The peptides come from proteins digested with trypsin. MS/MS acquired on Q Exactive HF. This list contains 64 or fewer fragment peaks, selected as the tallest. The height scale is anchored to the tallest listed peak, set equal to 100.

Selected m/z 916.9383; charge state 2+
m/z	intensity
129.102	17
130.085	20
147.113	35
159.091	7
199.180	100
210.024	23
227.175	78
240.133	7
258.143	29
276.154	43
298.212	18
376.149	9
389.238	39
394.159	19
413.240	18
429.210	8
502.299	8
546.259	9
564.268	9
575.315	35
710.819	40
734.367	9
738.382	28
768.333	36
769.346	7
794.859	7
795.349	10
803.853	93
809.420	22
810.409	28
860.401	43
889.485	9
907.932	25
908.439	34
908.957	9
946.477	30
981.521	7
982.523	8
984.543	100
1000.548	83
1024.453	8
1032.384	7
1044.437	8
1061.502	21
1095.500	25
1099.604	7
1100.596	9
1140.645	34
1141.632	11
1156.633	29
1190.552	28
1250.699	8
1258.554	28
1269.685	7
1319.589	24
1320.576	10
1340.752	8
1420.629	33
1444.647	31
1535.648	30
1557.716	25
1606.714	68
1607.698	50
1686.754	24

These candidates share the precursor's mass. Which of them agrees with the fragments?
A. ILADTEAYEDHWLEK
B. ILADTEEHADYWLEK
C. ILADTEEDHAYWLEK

ILADTEEDHAYWLEK, option C. Series b and y, matched ions: 20 for A, 23 for B and 26 for C.

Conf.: 99%
Peak annotations: y1-H2O+ = 129.102, y1-NH3+ = 130.085, y1+ = 147.113, Imm-W = 159.091, a2+ = 199.180, b2+ = 227.175, y2-H2O+ = 258.143, y2+ = 276.154, b3+ = 298.212, y3+ = 389.238, b4+ = 413.240, int. WLE = 429.210, y4+ = 575.315, y11++ = 710.819, y5+ = 738.382, y12++ = 768.333, y13-H2O++ = 794.859, y13-NH3++ = 795.349, y13++ = 803.853, y6+ = 809.420, y14++ = 860.401, p-H2O++ = 907.932, p-NH3++ = 908.439, y7+ = 946.477, b9+ = 1024.453, y8+ = 1061.502, b10+ = 1095.500, y9+ = 1190.552, b11+ = 1258.554, y10+ = 1319.589, y11+ = 1420.629, b12+ = 1444.647, y12+ = 1535.648, b13+ = 1557.716, y13+ = 1606.714, b14+ = 1686.754